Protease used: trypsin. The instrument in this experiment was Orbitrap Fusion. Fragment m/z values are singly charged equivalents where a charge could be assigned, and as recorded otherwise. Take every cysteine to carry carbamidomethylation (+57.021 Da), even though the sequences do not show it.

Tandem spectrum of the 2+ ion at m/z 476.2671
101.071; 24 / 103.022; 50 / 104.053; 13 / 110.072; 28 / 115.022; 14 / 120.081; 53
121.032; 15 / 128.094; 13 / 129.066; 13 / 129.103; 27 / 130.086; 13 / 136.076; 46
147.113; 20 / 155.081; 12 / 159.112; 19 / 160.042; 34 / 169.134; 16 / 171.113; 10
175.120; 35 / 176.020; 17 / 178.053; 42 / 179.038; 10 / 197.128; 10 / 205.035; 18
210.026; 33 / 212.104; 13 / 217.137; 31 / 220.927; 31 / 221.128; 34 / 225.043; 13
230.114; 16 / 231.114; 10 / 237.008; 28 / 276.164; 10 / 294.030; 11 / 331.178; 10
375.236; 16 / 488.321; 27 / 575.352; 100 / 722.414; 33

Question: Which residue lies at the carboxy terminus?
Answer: Arginine [R].

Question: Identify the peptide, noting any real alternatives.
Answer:
* GATFSIVTR (99%)

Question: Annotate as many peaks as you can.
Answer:
mz,ion
175.120,y1
276.164,y2
375.236,y3
488.321,y4
575.352,y5
722.414,y6
129.066,b2
230.114,b3
212.104,b3-H2O
101.071,a2
120.081,immonium F

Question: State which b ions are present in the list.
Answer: b2 and b3.